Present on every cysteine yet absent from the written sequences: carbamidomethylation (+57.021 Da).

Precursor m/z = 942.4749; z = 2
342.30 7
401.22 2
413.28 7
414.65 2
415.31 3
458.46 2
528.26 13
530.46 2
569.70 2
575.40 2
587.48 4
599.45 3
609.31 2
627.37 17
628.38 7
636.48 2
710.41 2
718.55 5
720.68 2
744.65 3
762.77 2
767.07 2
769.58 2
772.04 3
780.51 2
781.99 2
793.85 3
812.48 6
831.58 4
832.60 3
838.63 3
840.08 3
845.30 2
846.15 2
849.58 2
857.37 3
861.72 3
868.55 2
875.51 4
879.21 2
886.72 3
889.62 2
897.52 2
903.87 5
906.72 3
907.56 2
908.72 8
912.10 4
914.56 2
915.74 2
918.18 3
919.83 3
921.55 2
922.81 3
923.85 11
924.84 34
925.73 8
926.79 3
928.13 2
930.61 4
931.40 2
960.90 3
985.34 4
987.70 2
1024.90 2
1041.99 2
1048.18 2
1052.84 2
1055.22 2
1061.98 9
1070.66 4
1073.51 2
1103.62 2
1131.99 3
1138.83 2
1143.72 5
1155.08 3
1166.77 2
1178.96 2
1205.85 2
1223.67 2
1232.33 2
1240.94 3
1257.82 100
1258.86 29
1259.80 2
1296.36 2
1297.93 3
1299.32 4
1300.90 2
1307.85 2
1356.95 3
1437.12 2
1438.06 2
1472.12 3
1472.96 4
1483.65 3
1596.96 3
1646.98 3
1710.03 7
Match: [+42.0106]-ADLADVPVDDLMGELLR (0.99)
PTMs: acetylation on the N-terminus; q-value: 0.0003; Neutral mass: 1882.935 Da; Order taken from the database: A1-L3, P7-D10, E14-L15
Assigned peaks: b(3) = 342.30, b(4) = 413.28, b(5) = 528.26, y(4) = 530.46, y(5) = 587.48, a(6) = 599.45, b(6) = 627.37, b(6) 13C = 628.38, y(6) = 718.55, y(14)++ = 772.04, y(7) = 831.58, y(10)-NH3 = 1143.72, b(11) = 1166.77, y(11) = 1257.82, y(11) 13C = 1258.86, y(12) = 1356.95, b(15) = 1596.96, b(16) = 1710.03

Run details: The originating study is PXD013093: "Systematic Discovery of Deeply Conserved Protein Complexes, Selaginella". Sample from Selaginella moellendorffii. Digest: trypsin. Acquired on Orbitrap Fusion Lumos. Fragment m/z values are accurate only to about 0.5.